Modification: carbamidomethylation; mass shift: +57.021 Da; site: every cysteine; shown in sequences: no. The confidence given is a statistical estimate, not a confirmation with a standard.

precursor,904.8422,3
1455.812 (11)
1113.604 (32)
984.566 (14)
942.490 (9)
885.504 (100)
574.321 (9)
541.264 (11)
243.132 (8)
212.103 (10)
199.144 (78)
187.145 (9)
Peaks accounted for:
b2	199.144
int. IE	243.132
int. PTLGGD	541.264
y6	574.321
y9	885.504
y10	984.566
y11	1113.604
y15	1455.812
ID: VVVPVTFTEATLGATIEVPTLGGDVVK (60%)
Measured neutral mass: 2711.505 Da

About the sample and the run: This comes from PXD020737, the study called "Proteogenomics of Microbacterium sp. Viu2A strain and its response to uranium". Derived from Microbacterium sp. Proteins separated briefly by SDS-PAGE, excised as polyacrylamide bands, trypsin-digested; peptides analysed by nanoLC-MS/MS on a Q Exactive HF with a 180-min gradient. Sample details: strain: Viu2A. Proteolytic enzyme: trypsin. Acquisition was done on Q Exactive HF.